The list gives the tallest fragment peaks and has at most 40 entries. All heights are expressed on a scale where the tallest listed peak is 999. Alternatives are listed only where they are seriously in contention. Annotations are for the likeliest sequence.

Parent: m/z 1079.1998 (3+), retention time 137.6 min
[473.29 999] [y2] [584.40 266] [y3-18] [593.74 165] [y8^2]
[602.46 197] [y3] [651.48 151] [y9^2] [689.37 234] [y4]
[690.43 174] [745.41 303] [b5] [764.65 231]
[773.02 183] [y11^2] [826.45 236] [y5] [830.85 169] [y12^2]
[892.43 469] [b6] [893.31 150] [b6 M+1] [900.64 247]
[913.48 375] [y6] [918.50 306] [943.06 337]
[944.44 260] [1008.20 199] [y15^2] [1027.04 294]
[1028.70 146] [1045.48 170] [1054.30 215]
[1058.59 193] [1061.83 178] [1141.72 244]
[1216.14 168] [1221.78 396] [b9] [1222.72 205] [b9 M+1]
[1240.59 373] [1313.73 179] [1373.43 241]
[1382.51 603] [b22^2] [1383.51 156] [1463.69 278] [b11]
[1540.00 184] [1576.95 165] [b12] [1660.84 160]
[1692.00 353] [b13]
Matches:
1) [+229.1629]-NSNSLFTLDELIDQDDC[+57.0215]ISHSEPK[+229.1629] | high
Modifications: a TMT 6/10/11-plex tag on the N-terminus, carbamidomethylation on C17 and a TMT 6/10/11-plex tag on K24; Calculated monoisotopic mass: 3234.5756 Da; Bond coverage: 13 of 23; Species: Homo sapiens; Stretches of unproven order: N1-L5, T7-D9, E10-L11, Q14-D15, C17-I18, P23-K24

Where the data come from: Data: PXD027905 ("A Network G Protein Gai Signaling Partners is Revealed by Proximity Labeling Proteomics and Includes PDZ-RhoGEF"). The sample material stems from Homo sapiens. Proteolysis: trypsin. These are CID spectra acquired on Orbitrap Fusion. Expect fragment mass errors of up to 0.5 m/z.